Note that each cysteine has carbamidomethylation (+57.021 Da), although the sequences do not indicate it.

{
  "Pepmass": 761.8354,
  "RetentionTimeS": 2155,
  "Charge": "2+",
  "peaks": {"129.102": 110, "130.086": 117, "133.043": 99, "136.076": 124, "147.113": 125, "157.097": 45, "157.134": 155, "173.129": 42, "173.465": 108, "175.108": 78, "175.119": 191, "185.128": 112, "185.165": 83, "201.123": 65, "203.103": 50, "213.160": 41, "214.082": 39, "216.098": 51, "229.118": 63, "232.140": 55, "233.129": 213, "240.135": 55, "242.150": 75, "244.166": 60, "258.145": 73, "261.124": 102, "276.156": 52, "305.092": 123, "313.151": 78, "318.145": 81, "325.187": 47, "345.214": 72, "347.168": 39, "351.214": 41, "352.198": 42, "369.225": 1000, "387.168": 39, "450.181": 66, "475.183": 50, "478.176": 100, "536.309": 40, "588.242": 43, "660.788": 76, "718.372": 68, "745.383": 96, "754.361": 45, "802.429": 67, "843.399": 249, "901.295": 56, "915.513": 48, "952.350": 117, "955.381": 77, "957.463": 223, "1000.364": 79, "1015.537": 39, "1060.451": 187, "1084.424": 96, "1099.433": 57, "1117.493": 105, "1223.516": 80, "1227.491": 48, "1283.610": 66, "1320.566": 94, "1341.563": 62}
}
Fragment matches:
m/z 175.12: y1
m/z 369.23: y3
m/z 843.40: y7
m/z 1060.45: y9
m/z 1223.52: y10
m/z 1320.57: y11
m/z 660.79: y11++
m/z 203.10: b2
m/z 351.21: y3-H2O
m/z 352.20: y3-NH3
m/z 175.11: a2
m/z 318.15: internal PYG
m/z 475.18: internal PDFD
m/z 478.18: internal PYGC
m/z 133.04: imm(C(cam))
m/z 136.08: imm(Y)
Proposed sequence: TTPYGCPDFDPPR, probability 99%
Modified residues: only the fixed ones
Molecular formula: C67H95N17O22S
Precursor error: +0.3 ppm
Cleavages seen: 6 of 12
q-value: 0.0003
Observed mass: 1521.656 Da
Order taken from the database: G5-C6, P7-D10

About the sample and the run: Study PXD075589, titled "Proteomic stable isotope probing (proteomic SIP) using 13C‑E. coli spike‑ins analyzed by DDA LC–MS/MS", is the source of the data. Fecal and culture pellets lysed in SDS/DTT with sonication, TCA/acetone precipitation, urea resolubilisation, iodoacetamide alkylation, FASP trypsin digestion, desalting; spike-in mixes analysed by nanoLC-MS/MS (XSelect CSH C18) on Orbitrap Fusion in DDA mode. Protein cleavage by trypsin. Acquisition: HCD on Orbitrap Fusion.